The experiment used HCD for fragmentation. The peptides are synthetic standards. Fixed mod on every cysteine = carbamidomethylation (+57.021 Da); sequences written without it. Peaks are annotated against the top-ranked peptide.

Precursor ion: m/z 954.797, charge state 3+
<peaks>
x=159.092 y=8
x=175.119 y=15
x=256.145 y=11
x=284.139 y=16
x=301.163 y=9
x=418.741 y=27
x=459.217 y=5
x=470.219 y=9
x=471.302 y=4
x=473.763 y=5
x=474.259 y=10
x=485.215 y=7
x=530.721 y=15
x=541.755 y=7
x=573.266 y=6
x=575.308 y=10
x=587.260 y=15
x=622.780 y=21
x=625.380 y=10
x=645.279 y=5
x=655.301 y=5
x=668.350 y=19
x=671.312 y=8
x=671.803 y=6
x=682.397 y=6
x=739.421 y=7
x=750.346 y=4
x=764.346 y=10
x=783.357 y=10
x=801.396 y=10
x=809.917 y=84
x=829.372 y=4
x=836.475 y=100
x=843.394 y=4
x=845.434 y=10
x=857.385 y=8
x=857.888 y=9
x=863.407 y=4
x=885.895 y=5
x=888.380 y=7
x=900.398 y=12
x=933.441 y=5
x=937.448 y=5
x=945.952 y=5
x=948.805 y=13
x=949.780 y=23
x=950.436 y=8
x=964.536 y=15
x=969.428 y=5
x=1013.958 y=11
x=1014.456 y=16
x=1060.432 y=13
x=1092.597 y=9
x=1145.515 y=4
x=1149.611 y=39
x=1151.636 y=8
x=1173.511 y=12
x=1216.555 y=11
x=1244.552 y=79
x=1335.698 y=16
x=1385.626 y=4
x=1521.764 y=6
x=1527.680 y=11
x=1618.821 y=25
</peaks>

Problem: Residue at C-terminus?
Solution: It is arginine (R).

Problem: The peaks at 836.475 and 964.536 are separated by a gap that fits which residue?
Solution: The gap equals 128.061 and corresponds to glutamine (Q), which has a residue mass of 128.059.

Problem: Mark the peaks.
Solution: 159.092 -> immonium W | 175.119 -> y(1) | 284.139 -> b(3)-NH3 | 301.163 -> b(3) | 418.741 -> y(9)++ | 470.219 -> internal PWW | 471.302 -> y(4) | 474.259 -> y(10)-NH3++ | 530.721 -> b(10)++ | 575.308 -> y(12)++ | 587.260 -> b(11)++ | 622.780 -> b(12)++ | 625.380 -> y(6) | 645.279 -> b(6) | 655.301 -> internal PWWGQ | 668.350 -> y(13)++ | 671.312 -> b(13)++ | 682.397 -> y(7) | 739.421 -> y(8) | 764.346 -> b(14)++ | 783.357 -> internal PWWGQQ | 801.396 -> y(15)-NH3++ | 809.917 -> y(15)++ | 829.372 -> b(8) | 836.475 -> y(9) | 845.434 -> y(16)++ | 857.385 -> b(15)++ | 857.888 -> b(15)++ isotope | 885.895 -> b(16)++ | 900.398 -> b(9) | 948.805 -> precursor-H2O+++ | 964.536 -> y(10) | 1013.958 -> b(18)++ | 1014.456 -> b(18)++ isotope | 1060.432 -> b(10) | 1092.597 -> y(11) | 1145.515 -> a(11) | 1149.611 -> y(12) | 1173.511 -> b(11) | 1216.555 -> a(12) | 1244.552 -> b(12) | 1335.698 -> y(13) | 1521.764 -> y(14) | 1527.680 -> b(14) | 1618.821 -> y(15)

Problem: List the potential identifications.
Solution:
  GSRPCSPSACLAPWWGQQPGGPGPAKR (prob. 99%)